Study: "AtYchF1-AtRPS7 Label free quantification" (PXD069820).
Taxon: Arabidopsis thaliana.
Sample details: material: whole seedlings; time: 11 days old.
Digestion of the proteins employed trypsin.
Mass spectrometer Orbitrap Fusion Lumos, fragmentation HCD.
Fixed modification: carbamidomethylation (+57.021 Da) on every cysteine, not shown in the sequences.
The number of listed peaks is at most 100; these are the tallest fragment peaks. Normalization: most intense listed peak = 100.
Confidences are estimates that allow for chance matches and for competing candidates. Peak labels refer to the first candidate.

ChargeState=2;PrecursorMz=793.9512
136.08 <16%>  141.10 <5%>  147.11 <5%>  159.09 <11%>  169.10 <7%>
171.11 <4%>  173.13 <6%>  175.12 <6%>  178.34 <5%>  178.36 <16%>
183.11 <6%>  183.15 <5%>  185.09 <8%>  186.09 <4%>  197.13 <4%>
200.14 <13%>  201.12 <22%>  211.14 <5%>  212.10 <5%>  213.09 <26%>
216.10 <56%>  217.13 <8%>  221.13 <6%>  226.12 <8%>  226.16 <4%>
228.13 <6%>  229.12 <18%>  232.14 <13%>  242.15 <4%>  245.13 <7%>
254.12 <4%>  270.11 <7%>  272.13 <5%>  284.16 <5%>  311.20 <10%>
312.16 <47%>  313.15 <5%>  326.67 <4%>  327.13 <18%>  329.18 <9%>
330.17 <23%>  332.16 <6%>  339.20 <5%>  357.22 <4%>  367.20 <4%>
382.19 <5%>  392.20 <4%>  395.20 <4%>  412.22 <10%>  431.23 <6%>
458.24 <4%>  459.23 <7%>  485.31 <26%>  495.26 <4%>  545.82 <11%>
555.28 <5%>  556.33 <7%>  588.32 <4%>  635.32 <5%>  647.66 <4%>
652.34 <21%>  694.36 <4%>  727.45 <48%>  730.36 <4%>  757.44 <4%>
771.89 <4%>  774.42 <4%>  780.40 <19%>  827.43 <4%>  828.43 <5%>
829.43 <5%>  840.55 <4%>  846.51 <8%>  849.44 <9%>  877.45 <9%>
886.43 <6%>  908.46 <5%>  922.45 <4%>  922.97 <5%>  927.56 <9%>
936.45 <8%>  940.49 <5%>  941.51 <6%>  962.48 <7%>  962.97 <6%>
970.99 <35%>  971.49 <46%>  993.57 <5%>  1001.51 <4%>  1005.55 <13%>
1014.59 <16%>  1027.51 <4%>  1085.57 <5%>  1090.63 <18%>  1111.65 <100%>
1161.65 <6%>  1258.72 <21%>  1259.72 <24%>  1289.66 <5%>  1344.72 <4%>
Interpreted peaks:
m/z 147.11: y1
m/z 216.10: b2
m/z 312.16: b3-NH3
m/z 329.18: b3
m/z 339.20: internal-LPQ
m/z 392.20: internal-PFF
m/z 485.31: y4
m/z 545.82: y9++
m/z 846.51: y7
m/z 971.49: b9-H2O
m/z 993.57: y8
m/z 1085.57: b10-NH3
m/z 1090.63: y9
m/z 1161.65: y10
m/z 1258.72: y11
m/z 1259.72: y11 M+1
Candidate peptides:
#1 TNLPAPFFTLPQLK 99%
Calculated mass: 1585.8868 Da | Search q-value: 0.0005 | Precursor neutral mass: 1585.888 Da | Termini: one end was not made by the enzyme | Order not shown by the fragments: T1-N2, F8-L10, P11-L13